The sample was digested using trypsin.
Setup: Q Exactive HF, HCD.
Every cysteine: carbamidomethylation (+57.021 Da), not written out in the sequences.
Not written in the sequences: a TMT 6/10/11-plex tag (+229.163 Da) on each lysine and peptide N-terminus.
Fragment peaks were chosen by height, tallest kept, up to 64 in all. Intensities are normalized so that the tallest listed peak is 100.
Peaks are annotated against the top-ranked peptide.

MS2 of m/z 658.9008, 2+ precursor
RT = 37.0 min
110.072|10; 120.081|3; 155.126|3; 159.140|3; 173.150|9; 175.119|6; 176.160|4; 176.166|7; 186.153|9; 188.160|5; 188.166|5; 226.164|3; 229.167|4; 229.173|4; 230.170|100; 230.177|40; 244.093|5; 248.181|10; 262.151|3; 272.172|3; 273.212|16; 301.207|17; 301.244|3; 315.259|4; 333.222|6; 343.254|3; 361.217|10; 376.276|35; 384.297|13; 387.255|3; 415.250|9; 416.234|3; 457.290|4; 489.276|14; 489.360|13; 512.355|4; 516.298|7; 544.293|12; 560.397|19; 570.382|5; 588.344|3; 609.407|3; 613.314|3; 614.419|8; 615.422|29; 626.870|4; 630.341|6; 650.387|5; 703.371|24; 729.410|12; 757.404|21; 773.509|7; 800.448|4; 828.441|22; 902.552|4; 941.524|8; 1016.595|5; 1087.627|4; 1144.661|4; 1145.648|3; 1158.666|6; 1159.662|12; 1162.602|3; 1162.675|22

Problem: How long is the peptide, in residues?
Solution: It contains 8 residues.

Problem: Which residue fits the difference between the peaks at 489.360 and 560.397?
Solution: The peaks are 71.037 apart, matching alanine (A) with residue mass 71.037.

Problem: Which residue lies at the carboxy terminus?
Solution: K (lysine).

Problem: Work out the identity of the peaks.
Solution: {"376.276": "y1 +K", "489.360": "y2 +L", "560.397": "y3 +A", "773.509": "y5 +NV", "387.255": "y5²⁺", "902.552": "y6 +E", "1016.595": "y7 +N", "301.207": "b1 +A", "415.250": "b2 +N", "544.293": "b3 +E", "757.404": "b5 +NV", "828.441": "b6 +A", "941.524": "b7 +L", "273.212": "a1", "516.298": "a3", "729.410": "a5", "800.448": "a6", "650.387": "prec-NH3²⁺", "230.170": "whole tag"}

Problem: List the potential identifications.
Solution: ANENVALK
How sure: firm

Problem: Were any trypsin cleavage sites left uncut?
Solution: It has none.

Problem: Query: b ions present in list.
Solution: b1, b2, b3, b5, b6 and b7.